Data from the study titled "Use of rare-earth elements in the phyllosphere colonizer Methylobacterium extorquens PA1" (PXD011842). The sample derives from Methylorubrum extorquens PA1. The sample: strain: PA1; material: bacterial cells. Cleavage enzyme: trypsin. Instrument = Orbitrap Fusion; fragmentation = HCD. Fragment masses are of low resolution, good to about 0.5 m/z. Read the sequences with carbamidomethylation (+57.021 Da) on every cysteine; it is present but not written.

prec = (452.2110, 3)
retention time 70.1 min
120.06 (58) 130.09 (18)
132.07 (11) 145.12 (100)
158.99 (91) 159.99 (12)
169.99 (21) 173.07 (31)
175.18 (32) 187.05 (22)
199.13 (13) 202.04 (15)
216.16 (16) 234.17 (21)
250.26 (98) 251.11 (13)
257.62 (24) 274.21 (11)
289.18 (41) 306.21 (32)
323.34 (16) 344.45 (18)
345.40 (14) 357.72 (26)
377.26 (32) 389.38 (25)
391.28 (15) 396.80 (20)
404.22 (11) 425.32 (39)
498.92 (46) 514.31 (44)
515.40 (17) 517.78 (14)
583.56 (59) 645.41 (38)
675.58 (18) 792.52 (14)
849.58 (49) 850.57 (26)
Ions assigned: 145.12: a2+; 158.99: imm(W); 120.06: imm(F); 849.58: y7+; 498.92: y8++; 514.31: y4+; 289.18: y2-NH3+; 425.32: y7++; 645.41: y5+; 306.21: y2+; 377.26: y3+; 175.18: y1+; 173.07: b2+; 850.57: y7+ isotope; 257.62: y4++; 396.80: y6++; 515.40: y4+ isotope; 216.16: y5+++; 323.34: y5++; 792.52: y6+
Assignment: TAWFGFMHAMR (very high)
Chemical formula: C63H87N17O13S2
Calculated mass: 1353.6111 Da
Error: +0.1 ppm
Intensity explained: 63%
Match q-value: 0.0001
Stretches of unproven order: T1-A2